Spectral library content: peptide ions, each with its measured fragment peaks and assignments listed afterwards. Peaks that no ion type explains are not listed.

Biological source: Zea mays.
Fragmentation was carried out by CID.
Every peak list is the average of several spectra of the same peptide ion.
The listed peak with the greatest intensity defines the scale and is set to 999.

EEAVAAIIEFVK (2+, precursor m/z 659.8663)
231.093 64 a(2)
241.078 43 b(2)-H2O
259.087 114 b(2)
312.113 133 b(3)-H2O
330.123 216 b(3)
390.195 31 internal IEF
393.243 67 y(3)
401.196 54 a(4)
411.181 156 b(4)-H2O
427.248 37 internal AIIE
429.191 95 b(4)
482.216 122 b(5)-H2O
500.227 54 b(5)
504.275 30 y(4)-H2O
522.282 141 y(4)
553.253 78 b(6)-H2O
571.263 49 b(6)
635.366 275 y(5)
666.335 32 b(7)-H2O
684.344 31 b(7)
748.449 333 y(6)
819.486 591 y(7)
890.522 999 y(8)
989.590 252 y(9)
1060.626 252 y(10)
ID confidence: 99%

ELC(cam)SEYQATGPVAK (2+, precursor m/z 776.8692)
377.108 190 internal C(cam)SE
385.149 355 b(3)-H2O
403.158 322 b(3)
471.286 511 y(5)
572.330 543 y(6)
601.220 505 b(5)-H2O
643.367 660 y(7)
647.289 191 y(12)-NH3++
655.797 485 y(12)++
768.351 285 prec-NH3++
771.425 592 y(8)
934.487 999 y(9)
981.385 258 b(8)
1063.524 260 y(10)
1150.555 568 y(11)
1310.583 189 y(12)
ID confidence: 99%